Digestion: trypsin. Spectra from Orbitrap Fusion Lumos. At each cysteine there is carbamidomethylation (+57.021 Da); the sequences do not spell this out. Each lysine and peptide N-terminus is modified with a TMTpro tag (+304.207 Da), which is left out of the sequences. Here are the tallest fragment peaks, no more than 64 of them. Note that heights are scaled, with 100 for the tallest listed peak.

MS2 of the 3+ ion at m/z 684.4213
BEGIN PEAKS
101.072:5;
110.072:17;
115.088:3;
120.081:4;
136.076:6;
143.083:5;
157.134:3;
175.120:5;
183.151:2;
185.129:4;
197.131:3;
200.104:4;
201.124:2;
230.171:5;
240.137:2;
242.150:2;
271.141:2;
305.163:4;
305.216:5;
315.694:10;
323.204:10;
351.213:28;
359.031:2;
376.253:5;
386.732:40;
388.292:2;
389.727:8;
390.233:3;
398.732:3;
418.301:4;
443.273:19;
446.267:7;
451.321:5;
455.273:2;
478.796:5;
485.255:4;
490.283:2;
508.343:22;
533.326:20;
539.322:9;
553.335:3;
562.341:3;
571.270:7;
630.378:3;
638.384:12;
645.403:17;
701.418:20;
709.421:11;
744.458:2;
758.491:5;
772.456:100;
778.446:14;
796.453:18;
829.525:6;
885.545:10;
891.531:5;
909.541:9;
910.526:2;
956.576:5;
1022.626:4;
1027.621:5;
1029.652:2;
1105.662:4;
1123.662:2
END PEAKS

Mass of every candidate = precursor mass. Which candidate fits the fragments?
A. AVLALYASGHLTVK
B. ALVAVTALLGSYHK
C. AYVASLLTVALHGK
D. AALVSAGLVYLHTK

C

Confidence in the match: probable
Peak labels: 110.072 [Imm-H]; 136.076 [Imm-Y]; 157.134 [AL-CO internal]; 185.129 [AL internal]; 201.124 [SL internal]; 305.216 [cleaved tag]; 323.204 [y3 2+]; 376.253 [b1]; 451.321 [y1]; 508.343 [y2]; 539.322 [b2]; 638.384 [b3]; 645.403 [y3]; 709.421 [b4]; 758.491 [y4]; 772.456 [b12 2+]; 778.446 [b5-H2O]; 796.453 [b5]; 829.525 [y5]; 891.531 [b6-H2O]; 909.541 [b6]; 1022.626 [b7]; 1029.652 [y7]; 1105.662 [b8-H2O]; 1123.662 [b8]